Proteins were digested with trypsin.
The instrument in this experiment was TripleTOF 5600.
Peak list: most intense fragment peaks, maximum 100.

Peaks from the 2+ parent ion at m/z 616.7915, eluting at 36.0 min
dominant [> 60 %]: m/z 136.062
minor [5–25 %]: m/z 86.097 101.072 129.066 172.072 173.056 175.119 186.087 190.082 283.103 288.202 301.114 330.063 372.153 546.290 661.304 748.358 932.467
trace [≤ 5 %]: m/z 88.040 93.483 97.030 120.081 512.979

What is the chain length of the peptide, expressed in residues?
The peptide is 11 residues long.

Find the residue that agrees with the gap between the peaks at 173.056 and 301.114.
Between the peaks lies a gap of 128.058, matching glutamine (Q), for which the residue mass is 128.059.

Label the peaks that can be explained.
| m/z | ion |
|---|---|
| 175.119 | y1 |
| 288.202 | y2 |
| 546.290 | y4 |
| 748.358 | y6 |
| 932.467 | y8 |
| 173.056 | b2 |
| 301.114 | b3 |
| 372.153 | b4 |
| 283.103 | b3-18 |
| 88.040 | a1 |
| 186.087 | internal GQ |
| 86.097 | L/I immonium |
| 101.072 | Q immonium |

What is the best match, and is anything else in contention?
DGQALSDEEIR [secure]

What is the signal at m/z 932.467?
mz=932.467; ion=y8; description=the last 8 residues (ALSDEEIR), charge 1+